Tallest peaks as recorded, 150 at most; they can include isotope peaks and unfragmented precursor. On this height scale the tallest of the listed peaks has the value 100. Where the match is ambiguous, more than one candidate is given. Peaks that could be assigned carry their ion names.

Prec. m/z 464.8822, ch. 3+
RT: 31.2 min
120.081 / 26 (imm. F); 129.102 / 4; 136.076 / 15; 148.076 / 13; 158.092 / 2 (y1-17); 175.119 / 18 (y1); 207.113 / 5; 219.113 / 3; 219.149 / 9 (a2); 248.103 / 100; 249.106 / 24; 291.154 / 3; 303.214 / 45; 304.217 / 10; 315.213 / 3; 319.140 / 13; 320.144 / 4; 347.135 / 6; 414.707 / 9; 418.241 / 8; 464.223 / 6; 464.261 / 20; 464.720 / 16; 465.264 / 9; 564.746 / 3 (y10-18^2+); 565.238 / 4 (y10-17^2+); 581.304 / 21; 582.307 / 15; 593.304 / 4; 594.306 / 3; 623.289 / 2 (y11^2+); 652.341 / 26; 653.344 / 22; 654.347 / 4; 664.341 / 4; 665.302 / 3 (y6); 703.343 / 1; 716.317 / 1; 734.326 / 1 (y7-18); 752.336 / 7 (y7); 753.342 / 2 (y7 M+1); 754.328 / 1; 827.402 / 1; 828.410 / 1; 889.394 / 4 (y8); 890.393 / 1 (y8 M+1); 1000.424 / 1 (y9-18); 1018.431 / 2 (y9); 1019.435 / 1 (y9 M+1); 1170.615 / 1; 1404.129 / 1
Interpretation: FVQEHSSSQGMR 99%
Mods: none
Chemical formula: C57H89N19O20S
Calculated monoisotopic mass: 1391.6252 Da
Explained intensity: 17%

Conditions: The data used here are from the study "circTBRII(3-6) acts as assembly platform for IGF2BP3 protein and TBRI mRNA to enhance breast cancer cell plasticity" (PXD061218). Derived from Homo sapiens. Experimental condition: strain: MDA-MB-231; material: cell lysate; extract: RNA pull-down with biotinylated antisense probe, on-bead tryptic digest. Proteolytic enzyme: trypsin. These are HCD spectra acquired on Orbitrap Exploris 480.